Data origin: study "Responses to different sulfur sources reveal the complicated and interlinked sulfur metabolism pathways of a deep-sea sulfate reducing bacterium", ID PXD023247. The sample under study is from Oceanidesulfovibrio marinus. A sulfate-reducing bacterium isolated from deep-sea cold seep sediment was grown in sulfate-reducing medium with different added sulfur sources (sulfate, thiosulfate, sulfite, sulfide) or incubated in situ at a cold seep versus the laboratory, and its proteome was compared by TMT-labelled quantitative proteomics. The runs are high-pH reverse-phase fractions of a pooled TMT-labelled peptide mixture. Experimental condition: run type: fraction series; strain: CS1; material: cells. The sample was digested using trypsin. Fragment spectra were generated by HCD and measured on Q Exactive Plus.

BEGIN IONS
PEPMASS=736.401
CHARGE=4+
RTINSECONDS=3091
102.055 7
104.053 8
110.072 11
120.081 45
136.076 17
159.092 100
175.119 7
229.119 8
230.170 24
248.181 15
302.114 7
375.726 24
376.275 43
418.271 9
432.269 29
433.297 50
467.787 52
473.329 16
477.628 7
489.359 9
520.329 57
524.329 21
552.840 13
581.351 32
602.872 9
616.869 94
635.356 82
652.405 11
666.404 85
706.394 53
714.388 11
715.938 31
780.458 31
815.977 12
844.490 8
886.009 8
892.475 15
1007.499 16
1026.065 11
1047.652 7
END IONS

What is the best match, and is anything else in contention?
(tmt)-IVGGHGLAIGGAVVEAGTFDWADSGK(tmt) 99%

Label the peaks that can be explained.
Imm-E at 102.055 | Imm-H at 110.072 | Imm-F at 120.081 | Imm-W at 159.092 | int(VE) at 229.119 | cleaved tag at 230.170 | int(DW) at 302.114 | b6^2 at 375.726 | y1 at 376.275 | b7^2 at 432.269 | y2 at 433.297 | b8^2 at 467.787 | y3 at 520.329 | b9^2 at 524.329 | b10^2 at 552.840 | b11^2 at 581.351 | b12^2 at 616.869 | y4 at 635.356 | b13^2 at 666.404 | y5 at 706.394 | b14^2 at 715.938 | b15^2 at 780.458 | b16^2 at 815.977 | b17^2 at 844.490 | b18-H2O^2 at 886.009 | y6 at 892.475 | y7 at 1007.499 | b20^2 at 1026.065 | b9 at 1047.652

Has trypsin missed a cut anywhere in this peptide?
Count: 0.

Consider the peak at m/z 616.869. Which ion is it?
It is b12^2 at m/z 616.869: the first 12 residues (IVGGHGLAIGGA), charge 2+.

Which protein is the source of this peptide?
Aminotransferase class V-fold PLP-dependent enzyme (E8L03_00025, A0ABX6N9W3), residues 208 to 233; the same sequence is also encoded elsewhere (other genes: 1).